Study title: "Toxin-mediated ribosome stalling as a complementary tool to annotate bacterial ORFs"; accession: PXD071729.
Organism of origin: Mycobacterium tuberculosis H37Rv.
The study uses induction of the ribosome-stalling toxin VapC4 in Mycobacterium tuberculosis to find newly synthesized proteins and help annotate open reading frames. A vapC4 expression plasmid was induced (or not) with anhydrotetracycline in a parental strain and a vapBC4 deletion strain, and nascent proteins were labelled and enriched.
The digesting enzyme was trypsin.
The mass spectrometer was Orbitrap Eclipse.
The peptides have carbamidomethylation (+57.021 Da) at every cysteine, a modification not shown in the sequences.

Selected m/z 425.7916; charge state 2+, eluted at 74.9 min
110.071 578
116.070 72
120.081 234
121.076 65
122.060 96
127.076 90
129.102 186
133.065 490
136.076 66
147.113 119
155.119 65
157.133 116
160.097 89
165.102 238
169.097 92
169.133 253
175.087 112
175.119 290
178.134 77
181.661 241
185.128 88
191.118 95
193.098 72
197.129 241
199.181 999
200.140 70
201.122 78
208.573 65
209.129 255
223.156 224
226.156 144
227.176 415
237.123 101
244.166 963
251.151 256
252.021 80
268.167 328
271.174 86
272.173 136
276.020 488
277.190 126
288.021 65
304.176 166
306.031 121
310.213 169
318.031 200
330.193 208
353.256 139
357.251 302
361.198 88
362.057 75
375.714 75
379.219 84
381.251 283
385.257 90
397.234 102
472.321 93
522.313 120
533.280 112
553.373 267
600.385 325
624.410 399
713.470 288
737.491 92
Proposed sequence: LLAPVLPK
Match probability: 0.99
Modifications: none
Molecular formula: C42H75N9O9
Calculated mass: 849.5688 Da
Cleavages seen: 6 of 7
Source protein: Long-chain-fatty-acid--CoA ligase FadD13 (fadD14, O53406)
Protein positions: 123-130
Species: Mycobacterium tuberculosis
Measured neutral mass: 849.569 Da
Order not shown by the fragments: P4-V5
What each peak is: 129.10: y1-H2O; 147.11: y1; 199.18: a2; 226.16: y2-H2O; 227.18: b2; 244.17: y2; 268.17: internal APV; 277.19: y5^2+; 310.21: internal PVL; 357.25: y3; 381.25: internal LAPV; 553.37: y5; 624.41: y6; 737.49: y7